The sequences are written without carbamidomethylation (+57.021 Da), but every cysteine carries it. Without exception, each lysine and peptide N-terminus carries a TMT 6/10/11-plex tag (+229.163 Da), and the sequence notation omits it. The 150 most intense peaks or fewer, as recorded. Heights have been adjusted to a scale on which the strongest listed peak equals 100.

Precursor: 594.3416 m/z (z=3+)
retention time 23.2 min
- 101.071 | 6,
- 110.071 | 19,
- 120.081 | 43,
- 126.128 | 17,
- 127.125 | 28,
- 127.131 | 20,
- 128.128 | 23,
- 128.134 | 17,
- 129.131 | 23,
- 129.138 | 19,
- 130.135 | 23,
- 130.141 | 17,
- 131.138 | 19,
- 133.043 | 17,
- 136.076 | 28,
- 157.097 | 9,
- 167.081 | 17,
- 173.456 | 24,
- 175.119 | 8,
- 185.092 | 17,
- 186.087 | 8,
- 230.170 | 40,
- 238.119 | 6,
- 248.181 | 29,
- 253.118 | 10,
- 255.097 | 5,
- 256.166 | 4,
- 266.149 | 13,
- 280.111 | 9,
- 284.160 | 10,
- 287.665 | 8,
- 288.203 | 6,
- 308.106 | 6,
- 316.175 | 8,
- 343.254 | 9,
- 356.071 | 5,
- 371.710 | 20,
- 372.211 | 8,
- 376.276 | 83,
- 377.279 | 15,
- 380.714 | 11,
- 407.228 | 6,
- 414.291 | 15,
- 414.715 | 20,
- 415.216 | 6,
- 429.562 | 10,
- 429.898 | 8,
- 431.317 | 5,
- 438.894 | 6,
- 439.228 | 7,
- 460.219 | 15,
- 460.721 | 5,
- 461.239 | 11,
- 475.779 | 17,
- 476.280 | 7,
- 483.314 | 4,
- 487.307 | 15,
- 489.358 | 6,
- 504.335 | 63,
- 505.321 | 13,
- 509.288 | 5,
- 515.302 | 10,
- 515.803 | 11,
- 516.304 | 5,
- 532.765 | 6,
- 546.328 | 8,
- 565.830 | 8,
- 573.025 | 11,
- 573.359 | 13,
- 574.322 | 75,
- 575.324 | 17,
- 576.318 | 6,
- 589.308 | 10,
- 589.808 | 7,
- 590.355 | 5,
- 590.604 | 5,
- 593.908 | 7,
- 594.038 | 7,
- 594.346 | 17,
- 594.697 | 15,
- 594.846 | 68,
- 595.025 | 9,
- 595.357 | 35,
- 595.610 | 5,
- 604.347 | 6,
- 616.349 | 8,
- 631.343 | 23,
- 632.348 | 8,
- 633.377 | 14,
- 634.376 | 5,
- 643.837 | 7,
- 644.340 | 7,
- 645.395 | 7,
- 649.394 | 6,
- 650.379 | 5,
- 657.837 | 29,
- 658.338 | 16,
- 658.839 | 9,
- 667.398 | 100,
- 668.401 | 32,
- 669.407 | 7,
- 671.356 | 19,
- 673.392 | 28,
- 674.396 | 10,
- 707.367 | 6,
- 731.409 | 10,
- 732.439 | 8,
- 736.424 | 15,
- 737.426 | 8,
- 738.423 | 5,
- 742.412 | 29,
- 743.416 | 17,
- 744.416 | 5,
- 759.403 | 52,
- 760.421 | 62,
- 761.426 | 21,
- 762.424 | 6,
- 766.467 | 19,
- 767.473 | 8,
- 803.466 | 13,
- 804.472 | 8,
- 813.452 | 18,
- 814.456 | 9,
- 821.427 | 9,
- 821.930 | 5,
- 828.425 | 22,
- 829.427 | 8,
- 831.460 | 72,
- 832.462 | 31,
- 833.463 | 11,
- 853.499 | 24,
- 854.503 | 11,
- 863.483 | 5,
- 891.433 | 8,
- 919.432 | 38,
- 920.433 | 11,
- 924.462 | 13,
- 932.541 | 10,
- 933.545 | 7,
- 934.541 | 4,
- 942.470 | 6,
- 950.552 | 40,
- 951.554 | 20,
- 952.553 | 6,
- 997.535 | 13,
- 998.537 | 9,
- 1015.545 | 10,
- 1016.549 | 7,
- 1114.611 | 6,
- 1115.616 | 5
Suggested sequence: IACVSAPSVYQK (0.99)
Modified residues: only the fixed ones
Calculated monoisotopic mass: 1779.9959 Da
Mass error: +4.0 ppm
Intensity explained: 58%
Backbone bonds with an ion: 11 of 11
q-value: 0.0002
Protein match: EEF1A lysine methyltransferase 1 (EEF1AKMT1, Q8WVE0)
Residues: 77-88
Protein's organism: Homo sapiens
Order not fixed by the main ion series: none
Marked peaks: immonium Q 101.071 | reporter ion 126.128 | reporter ion 127.125 | reporter ion 127.131 | reporter ion 128.128 | reporter ion 128.134 | reporter ion 129.131 | reporter ion 129.138 | reporter ion 130.135 | reporter ion 130.141 | reporter ion 131.138 | immonium C(cam) 133.043 | immonium Y 136.076 | internal-PS-CO 157.097 | internal-PS-H2O 167.081 | internal-PS 185.092 | whole tag 230.170 | internal-PSV-H2O 266.149 | internal-PSV 284.160 | b1 343.254 | y1 376.276 | y1 isotope 377.279 | b2 414.291 | y6++ 475.779 | y6++ isotope 476.280 | y2-NH3 487.307 | y2 504.335 | a3 546.328 | b3 574.322 | b3 isotope 575.324 | y9++ 604.347 | a4 645.395 | y3 667.398 | y3 isotope 668.401 | y3 2nd isotope 669.407 | b4 673.392 | b4 isotope 674.396 | b5-H2O 742.412 | b5-H2O isotope 743.416 | b5-H2O 2nd isotope 744.416 | b5 760.421 | b5 isotope 761.426 | b5 2nd isotope 762.424 | y4 766.467 | y4 isotope 767.473 | a6 803.466 | a6 isotope 804.472 | b6-H2O 813.452 | b6-H2O isotope 814.456 | b6 831.460 | b6 isotope 832.462 | b6 2nd isotope 833.463 | y5 853.499 | y5 isotope 854.503 | y6-H2O 932.541 | y6-H2O isotope 933.545 | y6-H2O 2nd isotope 934.541 | y6 950.552 | y6 isotope 951.554 | y6 2nd isotope 952.553 | b8-H2O 997.535 | b8-H2O isotope 998.537 | b8 1015.545 | b8 isotope 1016.549 | b9 1114.611 | b9 isotope 1115.616

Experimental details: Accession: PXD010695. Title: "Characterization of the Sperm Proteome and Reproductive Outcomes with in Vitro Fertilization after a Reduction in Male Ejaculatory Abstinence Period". The sample originates from Homo sapiens. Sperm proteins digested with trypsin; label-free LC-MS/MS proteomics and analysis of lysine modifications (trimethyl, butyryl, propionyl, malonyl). Sample conditions: material: sperm from semen; clinical group: normal. Digestion was done with trypsin. Spectra were acquired by HCD fragmentation; the instrument was Orbitrap Fusion.